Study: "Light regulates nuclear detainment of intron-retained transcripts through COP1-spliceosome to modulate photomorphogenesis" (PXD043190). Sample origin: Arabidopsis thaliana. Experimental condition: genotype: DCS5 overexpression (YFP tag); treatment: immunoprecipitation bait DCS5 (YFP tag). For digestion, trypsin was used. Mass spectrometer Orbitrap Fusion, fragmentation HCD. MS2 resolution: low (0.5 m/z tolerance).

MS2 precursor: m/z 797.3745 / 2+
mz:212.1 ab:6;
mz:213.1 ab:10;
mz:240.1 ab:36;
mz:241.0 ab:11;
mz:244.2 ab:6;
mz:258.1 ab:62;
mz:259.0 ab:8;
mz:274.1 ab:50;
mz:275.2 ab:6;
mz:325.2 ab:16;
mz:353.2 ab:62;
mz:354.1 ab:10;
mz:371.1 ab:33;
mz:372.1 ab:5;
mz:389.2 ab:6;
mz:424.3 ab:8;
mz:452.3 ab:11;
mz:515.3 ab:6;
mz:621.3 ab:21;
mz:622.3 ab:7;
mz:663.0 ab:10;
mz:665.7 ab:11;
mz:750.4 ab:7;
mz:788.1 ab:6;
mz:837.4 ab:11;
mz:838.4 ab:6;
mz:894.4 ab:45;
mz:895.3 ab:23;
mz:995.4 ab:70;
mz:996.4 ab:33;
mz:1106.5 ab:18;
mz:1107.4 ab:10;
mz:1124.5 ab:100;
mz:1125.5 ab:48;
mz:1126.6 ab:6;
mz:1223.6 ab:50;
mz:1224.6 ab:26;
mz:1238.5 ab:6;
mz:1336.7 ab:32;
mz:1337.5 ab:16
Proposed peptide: EQLVETGSETMDVR
Probability correct: 0.99
Also possible: n/a
Modifications: none
Molecular formula: C64H108N18O27S
Intensity explained: 87%
Cleavages seen: 10 of 13
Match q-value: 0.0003
Source protein: T-complex protein 1 subunit theta (CCT8, Q94K05)
Position in protein: 144-157
Species: Arabidopsis thaliana
Interpreted peaks: b2-H2O = 240.1, b2 = 258.1, y2 = 274.1, b3-H2O = 353.2, b3-H2O 13C = 354.1, b3 = 371.1, y3 = 389.2, b4-H2O = 452.3, y5 = 621.3, y5 13C = 622.3, y6 = 750.4, y7 = 837.4, y7 13C = 838.4, y8 = 894.4, y8 13C = 895.3, y9 = 995.4, y9 13C = 996.4, y10-H2O = 1106.5, y10-H2O 13C = 1107.4, y10 = 1124.5, y10 13C = 1125.5, y11 = 1223.6, y11 13C = 1224.6, y12 = 1336.7, y12 13C = 1337.5